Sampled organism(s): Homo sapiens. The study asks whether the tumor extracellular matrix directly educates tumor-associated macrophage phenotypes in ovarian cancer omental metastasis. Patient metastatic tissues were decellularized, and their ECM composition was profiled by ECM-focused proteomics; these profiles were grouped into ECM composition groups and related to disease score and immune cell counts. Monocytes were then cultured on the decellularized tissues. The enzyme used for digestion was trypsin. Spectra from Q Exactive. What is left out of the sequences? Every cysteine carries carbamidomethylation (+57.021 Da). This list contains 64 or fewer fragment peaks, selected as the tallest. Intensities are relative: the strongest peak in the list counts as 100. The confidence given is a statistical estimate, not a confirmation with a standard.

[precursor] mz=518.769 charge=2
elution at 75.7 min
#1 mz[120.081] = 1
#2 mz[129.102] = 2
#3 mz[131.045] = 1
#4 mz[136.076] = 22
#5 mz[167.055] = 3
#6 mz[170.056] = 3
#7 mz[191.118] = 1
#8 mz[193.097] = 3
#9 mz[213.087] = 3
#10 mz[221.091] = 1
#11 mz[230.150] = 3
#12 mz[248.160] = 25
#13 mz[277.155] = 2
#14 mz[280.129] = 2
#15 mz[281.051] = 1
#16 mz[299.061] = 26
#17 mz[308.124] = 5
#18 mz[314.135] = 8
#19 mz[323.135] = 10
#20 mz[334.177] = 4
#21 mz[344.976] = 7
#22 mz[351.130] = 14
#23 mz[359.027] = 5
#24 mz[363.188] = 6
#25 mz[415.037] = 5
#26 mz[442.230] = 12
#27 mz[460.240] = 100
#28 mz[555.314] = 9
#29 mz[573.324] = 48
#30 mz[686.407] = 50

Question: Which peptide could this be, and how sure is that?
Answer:
* (carb)-SGYLLPDTK (high)

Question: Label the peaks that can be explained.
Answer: 129.102 = y1-18 | 131.045 = b1 | 136.076 = imm(Y) | 170.056 = b2-18 | 193.097 = int. GY-28 | 213.087 = int. PD | 221.091 = int. GY | 230.150 = y2-18 | 248.160 = y2 | 277.155 = int. YL | 314.135 = int. PDT | 323.135 = a3 | 334.177 = int. GYL | 351.130 = b3 | 363.188 = y3 | 442.230 = y4-18 | 460.240 = y4 | 555.314 = y5-18 | 573.324 = y5 | 686.407 = y6